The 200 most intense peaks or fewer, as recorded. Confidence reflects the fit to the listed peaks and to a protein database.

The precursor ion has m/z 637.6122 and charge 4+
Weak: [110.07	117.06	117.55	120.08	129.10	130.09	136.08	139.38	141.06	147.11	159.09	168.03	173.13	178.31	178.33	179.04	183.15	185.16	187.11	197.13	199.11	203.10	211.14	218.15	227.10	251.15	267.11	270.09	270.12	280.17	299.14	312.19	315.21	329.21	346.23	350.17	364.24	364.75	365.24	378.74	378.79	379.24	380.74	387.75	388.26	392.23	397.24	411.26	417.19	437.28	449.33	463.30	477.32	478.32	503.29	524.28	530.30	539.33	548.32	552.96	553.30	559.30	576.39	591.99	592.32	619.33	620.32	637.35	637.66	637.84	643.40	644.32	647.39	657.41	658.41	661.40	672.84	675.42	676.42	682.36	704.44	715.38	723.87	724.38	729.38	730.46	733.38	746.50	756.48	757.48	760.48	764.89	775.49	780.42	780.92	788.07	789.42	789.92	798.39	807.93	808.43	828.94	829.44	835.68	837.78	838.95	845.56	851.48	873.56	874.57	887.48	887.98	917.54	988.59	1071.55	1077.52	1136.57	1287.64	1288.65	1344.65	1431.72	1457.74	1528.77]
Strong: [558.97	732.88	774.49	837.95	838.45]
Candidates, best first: {"LHIIPTVVPLTARPGSAYGTDGLAK": "very strong"}
Modified residues: none | Chemical formula: C116H191N31O33 | Explained intensity: 82% | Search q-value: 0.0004 | Protein match: BY PROTMAP: gi|472586464|gb|EMS23992.1| MHYT domain signaling protein [Rhodosporidium toruloides NP11] gi|647397447|emb|CDR40447.1| RHTO0S05e03642g1_1 [Rhodosporidium toruloides] (FGENESH: predicted gene_6.394, A0A0K3CK61) | Residues: 762-786 | Taxon: Rhodotorula toruloides
Fragment ions: [(110.07, "Imm-H"), (129.10, "y1-H2O"), (130.09, "y1-NH3"), (136.08, "Imm-Y"), (147.11, "y1"), (183.15, "IP-CO internal"), (197.13, "VP internal"), (199.11, "PT internal"), (211.14, "IP internal"), (218.15, "y2"), (251.15, "b2"), (312.19, "IPT internal"), (329.21, "b6-H2O(2+)"), (346.23, "b3-H2O"), (364.24, "b3"), (365.24, "b3 M+1"), (378.74, "b7-H2O(2+)"), (379.24, "b7-H2O(2+) M+1"), (387.75, "b7(2+)"), (388.26, "y4"), (411.26, "IPTV internal"), (437.28, "b8(2+)"), (449.33, "a4"), (477.32, "b4"), (478.32, "b4 M+1"), (503.29, "y5"), (539.33, "PLTAR internal"), (558.97, "y17(3+)"), (559.30, "y17(3+) M+1"), (591.99, "y18(3+)"), (592.32, "y18(3+) M+1"), (657.41, "b6-H2O"), (675.42, "b6"), (676.42, "b6 M+1"), (682.36, "y14(2+)"), (723.87, "y15-H2O(2+)"), (724.38, "y15-H2O(2+) M+1"), (732.88, "y15(2+)"), (733.38, "y15(2+) M+1"), (746.50, "a7"), (756.48, "b7-H2O"), (757.48, "b7-H2O M+1"), (774.49, "b7"), (775.49, "b7 M+1"), (780.42, "y16-H2O(2+)"), (780.92, "y16-H2O(2+) M+1"), (789.42, "y16(2+)"), (789.92, "y16(2+) M+1"), (828.94, "y17-H2O(2+)"), (829.44, "y17-H2O(2+) M+1"), (837.95, "y17(2+)"), (838.45, "y17(2+) M+1"), (838.95, "y17(2+) M+2"), (845.56, "a8"), (873.56, "b8"), (874.57, "b8 M+1"), (887.48, "y18(2+)"), (887.98, "y18(2+) M+1"), (1136.57, "y12")]

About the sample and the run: The study's record names Yarrowia lipolytica and Rhodotorula toruloides. Sample details: strain: IFO0880; material: cells; method: label-free data-dependent acquisition, Orbitrap Fusion Lumos. Protease: trypsin. Fragmentation: HCD.